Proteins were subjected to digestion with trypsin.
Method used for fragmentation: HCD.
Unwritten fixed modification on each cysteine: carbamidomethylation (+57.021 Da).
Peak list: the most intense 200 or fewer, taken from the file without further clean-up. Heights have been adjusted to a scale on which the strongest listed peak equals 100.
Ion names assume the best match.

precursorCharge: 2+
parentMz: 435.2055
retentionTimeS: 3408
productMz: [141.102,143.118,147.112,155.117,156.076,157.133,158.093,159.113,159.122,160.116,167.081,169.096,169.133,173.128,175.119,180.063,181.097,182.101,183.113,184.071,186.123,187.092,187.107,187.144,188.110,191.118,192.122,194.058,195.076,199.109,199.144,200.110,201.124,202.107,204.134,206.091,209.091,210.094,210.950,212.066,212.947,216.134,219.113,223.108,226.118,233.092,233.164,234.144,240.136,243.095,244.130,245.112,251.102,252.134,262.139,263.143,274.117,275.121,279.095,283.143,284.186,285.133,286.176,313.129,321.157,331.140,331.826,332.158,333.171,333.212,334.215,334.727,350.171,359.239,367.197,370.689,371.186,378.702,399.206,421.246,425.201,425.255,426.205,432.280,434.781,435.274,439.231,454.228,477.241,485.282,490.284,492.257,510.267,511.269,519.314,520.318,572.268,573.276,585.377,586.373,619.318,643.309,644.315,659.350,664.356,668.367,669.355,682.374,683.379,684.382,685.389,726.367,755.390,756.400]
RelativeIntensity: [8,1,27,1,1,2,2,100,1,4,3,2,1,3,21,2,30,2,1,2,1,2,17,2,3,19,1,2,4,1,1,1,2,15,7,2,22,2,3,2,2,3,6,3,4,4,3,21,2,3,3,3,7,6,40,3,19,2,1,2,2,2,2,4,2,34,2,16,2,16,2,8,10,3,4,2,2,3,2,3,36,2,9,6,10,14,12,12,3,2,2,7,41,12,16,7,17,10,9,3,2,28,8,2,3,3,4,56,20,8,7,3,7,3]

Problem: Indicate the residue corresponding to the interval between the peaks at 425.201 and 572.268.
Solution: It works out to 147.067, which fits phenylalanine (F) (residue mass 147.068).

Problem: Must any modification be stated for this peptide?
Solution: No, none.

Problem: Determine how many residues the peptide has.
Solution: 7 residues.

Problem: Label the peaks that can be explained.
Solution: 147.11 is y1; 199.11 is a2; 209.09 is b2-H2O; 210.09 is b2-H2O 13C; 244.13 is y2-H2O; 245.11 is y2-NH3; 262.14 is y2; 263.14 is y2 13C; 370.69 is y6++; 425.20 is y3; 426.21 is y3 13C; 572.27 is y4; 573.28 is y4 13C; 643.31 is y5; 644.32 is y5 13C

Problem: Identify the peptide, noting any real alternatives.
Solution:
1. EPAFYDK (99%)

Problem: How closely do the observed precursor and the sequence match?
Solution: By calculation the m/z is 435.2056, which means an error of -0.3 ppm.

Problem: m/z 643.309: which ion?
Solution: m/z 643.309, ion y5, the last 5 residues (AFYDK), charge 1+.

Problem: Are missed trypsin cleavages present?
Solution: Missed sites: 0.

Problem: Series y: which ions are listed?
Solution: y1, y2, y3, y4, y5 and y6.